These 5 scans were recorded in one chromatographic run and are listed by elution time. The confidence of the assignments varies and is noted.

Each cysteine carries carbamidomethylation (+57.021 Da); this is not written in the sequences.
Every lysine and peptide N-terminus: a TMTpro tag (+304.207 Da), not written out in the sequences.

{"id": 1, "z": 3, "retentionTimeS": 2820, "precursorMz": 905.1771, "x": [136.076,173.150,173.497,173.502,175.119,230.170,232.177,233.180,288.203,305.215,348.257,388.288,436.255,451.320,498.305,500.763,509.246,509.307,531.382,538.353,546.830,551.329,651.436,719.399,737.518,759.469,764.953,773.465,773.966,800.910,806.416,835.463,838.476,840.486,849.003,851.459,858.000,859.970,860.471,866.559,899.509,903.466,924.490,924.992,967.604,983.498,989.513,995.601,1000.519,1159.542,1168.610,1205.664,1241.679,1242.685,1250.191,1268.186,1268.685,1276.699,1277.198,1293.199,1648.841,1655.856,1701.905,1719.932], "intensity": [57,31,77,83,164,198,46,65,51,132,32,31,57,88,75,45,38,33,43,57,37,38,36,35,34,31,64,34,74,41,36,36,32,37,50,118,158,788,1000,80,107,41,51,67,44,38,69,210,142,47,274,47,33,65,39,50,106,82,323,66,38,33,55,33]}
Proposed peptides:
1. KEEPPSLRPAPPPISGGGYR - 99%
Mods: only the fixed ones; Theoretical neutral mass: 2712.5208 Da; Precursor neutral mass: 2712.509 Da; Stretches of unproven order: P5-S6, L7-R8, P9-A10, P13-S15, G16-Y19
Fragment annotation: immonium Y = 136.076; y1 = 175.119; intact tag = 305.215; b3++ = 498.305; y10++ = 500.763; y5 = 509.246; b4++ = 546.830; int(PPSLR) = 551.329; y14++ = 719.399; b1 = 737.518; b8-NH3++ = 764.953; b8++ = 773.465; y8 = 806.416; b10-NH3++ = 849.003; y17-NH3++ = 851.459; y17++ = 859.970; y17++ isotope = 860.471; b2 = 866.559; parent-NH3+++ = 899.509; y9 = 903.466; y18++ = 924.490; y18++ isotope = 924.992; a3 = 967.604; y10-NH3 = 983.498; b3 = 995.601; y10 = 1000.519; y12 = 1168.610; y17-NH3 = 1701.905

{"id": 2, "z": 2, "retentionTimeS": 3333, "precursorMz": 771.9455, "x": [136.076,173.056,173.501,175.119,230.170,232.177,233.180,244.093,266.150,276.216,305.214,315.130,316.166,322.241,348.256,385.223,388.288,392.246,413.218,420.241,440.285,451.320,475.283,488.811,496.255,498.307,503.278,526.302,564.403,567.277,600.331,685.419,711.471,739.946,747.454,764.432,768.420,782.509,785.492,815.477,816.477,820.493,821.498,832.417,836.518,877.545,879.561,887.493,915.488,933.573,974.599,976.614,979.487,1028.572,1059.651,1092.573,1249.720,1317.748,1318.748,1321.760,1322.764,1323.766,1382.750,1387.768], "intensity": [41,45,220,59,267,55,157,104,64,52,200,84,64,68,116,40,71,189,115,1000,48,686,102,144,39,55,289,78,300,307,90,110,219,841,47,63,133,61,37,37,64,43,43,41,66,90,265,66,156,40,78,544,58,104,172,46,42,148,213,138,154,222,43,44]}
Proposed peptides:
1. DM(ox)PPAFIK - 99%
Mods: oxidation on M2; Theoretical neutral mass: 1541.8773 Da; Precursor neutral mass: 1541.876 Da; Stretches of unproven order: none
Fragment annotation: int(PPA) = 266.150; intact tag = 305.214; int(PAF) = 316.166; a1 = 392.246; int(PPAF) = 413.218; b1 = 420.241; y5++ = 440.285; y1 = 451.320; y6++ = 488.811; b2-CH4SO = 503.278; int(PPAFI) = 526.302; y2 = 564.403; b2 = 567.277; b3-CH4SO = 600.331; y3 = 711.471; parent-CH4SO++ = 739.946; b5-CH4SO = 768.420; y4 = 782.509; b5 = 832.417; y5 = 879.561; b6-CH4SO = 915.488; y6 = 976.614; b6 = 979.487; b7-CH4SO = 1028.572; y7-CH4SO = 1059.651; b7 = 1092.573

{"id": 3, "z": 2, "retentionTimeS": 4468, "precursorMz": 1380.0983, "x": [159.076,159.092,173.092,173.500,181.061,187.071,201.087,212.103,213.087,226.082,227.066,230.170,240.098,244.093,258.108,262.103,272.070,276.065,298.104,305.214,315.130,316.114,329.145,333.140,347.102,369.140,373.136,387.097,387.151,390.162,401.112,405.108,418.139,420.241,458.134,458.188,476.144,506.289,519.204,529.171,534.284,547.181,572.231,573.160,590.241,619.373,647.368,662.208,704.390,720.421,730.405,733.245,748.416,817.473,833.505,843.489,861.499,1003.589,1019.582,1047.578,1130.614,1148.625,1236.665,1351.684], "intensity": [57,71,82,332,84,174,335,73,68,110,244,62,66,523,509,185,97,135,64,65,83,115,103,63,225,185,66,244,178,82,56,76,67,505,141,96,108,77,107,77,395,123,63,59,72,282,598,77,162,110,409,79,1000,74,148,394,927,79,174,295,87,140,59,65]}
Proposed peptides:
1. DNLTLWTSDSAGEECDAAEGAEN - 99%
Mods: only the fixed ones; Theoretical neutral mass: 2758.1837 Da; Precursor neutral mass: 2758.182 Da; Stretches of unproven order: S8-A17, E22-N23
Fragment annotation: int(SA) = 159.076; immonium W = 159.092; int(AE-CO) = 173.092; int(GE) = 187.071; int(AE) = 201.087; int(AGE-H2O) = 240.098; y2-H2O = 244.093; int(AGE) = 258.108; y2 = 262.103; int(CD) = 276.065; intact tag = 305.214; y3-H2O = 315.130; y3-NH3 = 316.114; int(AAEG) = 329.145; y3 = 333.140; int(CDA) = 347.102; y4-NH3 = 373.136; int(ECD-H2O) = 387.097; int(AGEE) = 387.151; y4 = 390.162; int(ECD) = 405.108; int(CDAA) = 418.139; b1 = 420.241; int(GEEC) = 476.144; a2 = 506.289; y5 = 519.204; b2 = 534.284; y6-H2O = 572.231; y6 = 590.241; a3 = 619.373; b3 = 647.368; a4 = 720.421; b4-H2O = 730.405; b4 = 748.416; a5 = 833.505; b5-H2O = 843.489; b5 = 861.499; a6 = 1019.582; b6 = 1047.578; b7-H2O = 1130.614; b7 = 1148.625

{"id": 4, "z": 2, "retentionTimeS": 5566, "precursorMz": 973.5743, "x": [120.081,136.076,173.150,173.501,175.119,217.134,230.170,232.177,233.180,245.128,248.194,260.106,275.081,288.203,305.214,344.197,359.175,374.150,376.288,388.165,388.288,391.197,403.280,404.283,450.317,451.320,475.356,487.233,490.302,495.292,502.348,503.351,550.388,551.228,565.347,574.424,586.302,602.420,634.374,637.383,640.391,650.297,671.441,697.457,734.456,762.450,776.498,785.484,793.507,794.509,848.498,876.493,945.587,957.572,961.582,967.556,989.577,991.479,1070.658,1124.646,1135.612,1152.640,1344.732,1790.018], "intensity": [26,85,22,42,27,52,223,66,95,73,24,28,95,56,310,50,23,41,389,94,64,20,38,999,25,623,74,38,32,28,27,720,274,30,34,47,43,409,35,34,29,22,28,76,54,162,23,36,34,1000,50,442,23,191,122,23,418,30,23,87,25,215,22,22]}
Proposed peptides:
1. VVVCNLYPFVK - 99%
Mods: only the fixed ones; Theoretical neutral mass: 1945.1356 Da; Precursor neutral mass: 1945.134 Da; Stretches of unproven order: none
Fragment annotation: immonium F = 120.081; immonium Y = 136.076; int(PF-CO) = 217.134; int(PF) = 245.128; int(VC) = 260.106; int(CN) = 275.081; intact tag = 305.214; int(PFV) = 344.197; int(VVC) = 359.175; int(VCN) = 374.150; a1 = 376.288; int(CNL) = 388.165; int(NLY) = 391.197; b1 = 404.283; y1 = 451.320; a2 = 475.356; int(VCNL) = 487.233; b2 = 503.351; y2 = 550.388; int(CNLY) = 551.228; a3 = 574.424; b3 = 602.420; y3 = 697.457; a4 = 734.456; b4 = 762.450; y4-H2O = 776.498; y4 = 794.509; a5 = 848.498; b5 = 876.493; y5 = 957.572; a6 = 961.582; b6 = 989.577; y6 = 1070.658; a7 = 1124.646; b7-NH3 = 1135.612; b7 = 1152.640; y8 = 1344.732

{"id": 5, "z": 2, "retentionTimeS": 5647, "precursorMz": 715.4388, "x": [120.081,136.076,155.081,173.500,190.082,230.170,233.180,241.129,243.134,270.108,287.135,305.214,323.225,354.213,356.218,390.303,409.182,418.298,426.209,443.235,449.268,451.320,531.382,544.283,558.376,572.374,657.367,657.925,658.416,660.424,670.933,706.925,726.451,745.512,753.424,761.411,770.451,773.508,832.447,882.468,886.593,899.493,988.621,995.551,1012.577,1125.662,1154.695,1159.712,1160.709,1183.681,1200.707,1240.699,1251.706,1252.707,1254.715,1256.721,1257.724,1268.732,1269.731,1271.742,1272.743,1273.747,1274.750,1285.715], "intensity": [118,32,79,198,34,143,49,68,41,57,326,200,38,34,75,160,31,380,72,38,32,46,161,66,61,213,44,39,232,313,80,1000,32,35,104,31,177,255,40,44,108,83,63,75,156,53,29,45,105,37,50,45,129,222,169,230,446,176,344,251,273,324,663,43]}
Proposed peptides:
1. ILEINGTPIR - 60%
Precursor neutral mass: 1428.863 Da
Fragment annotation: intact tag = 305.214; int(LEI) = 356.218; a1 = 390.303; b1 = 418.298; b2 = 531.382; y6 = 657.367; b3 = 660.424; parent-NH3++ = 706.925; a4 = 745.512; y7-NH3 = 753.424; y7 = 770.451; b4 = 773.508; y8-NH3 = 882.468; y8 = 899.493; y9-NH3 = 995.551; y9 = 1012.577

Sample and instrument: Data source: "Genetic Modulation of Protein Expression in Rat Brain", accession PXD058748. Organism(s): Rattus norvegicus. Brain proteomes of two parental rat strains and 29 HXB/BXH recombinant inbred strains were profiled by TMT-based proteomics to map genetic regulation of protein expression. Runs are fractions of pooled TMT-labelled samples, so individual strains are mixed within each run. Enzyme: trypsin. Mass spectrometer Orbitrap Fusion, fragmentation HCD.